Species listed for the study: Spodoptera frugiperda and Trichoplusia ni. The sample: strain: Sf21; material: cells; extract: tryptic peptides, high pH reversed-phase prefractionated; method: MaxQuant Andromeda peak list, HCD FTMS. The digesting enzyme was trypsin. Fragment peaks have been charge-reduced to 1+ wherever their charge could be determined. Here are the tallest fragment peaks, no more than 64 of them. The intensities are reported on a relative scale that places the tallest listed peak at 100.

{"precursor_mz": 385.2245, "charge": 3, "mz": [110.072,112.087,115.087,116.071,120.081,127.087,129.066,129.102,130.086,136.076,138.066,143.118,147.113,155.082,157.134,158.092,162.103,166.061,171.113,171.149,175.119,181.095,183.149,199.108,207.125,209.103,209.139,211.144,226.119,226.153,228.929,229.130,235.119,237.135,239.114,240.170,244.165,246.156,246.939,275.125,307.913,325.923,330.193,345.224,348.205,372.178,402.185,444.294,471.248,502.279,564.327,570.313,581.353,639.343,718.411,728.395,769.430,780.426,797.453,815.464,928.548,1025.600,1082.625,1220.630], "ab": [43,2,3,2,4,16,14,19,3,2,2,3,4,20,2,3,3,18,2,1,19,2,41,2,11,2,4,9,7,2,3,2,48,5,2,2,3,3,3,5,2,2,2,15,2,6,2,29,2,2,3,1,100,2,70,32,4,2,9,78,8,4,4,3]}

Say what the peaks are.
m/z 175.12: y1
m/z 246.16: y2
m/z 345.22: y3
m/z 444.29: y4
m/z 581.35: y5
m/z 718.41: y6
m/z 815.46: y7
m/z 928.55: y8
m/z 1025.60: y9
m/z 1082.63: y10
m/z 129.07: b2
m/z 226.12: b3
m/z 158.09: y1-NH3
m/z 229.13: y2-NH3
m/z 564.33: y5-NH3
m/z 127.09: int(GP-CO)
m/z 143.12: int(VA-CO)
m/z 155.08: int(GP)
m/z 171.11: int(VA)
m/z 183.15: int(PL-CO)
m/z 207.13: int(PH-CO)
m/z 209.14: int(HV-CO)
m/z 211.14: int(PL)
m/z 235.12: int(PH)
m/z 237.14: int(HV)
m/z 275.13: int(HH)
m/z 348.21: int(LPH)
m/z 372.18: int(PHH)
m/z 471.25: int(PHHV)
m/z 570.31: int(PHHVV)
m/z 110.07: Imm-H
m/z 112.09: Imm-R-NH3

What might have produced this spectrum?
AGPLPHHVVAR
Confidence in the match: very high, 99%

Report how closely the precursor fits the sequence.
Theoretical m/z 385.2245; mass error +0.1 ppm.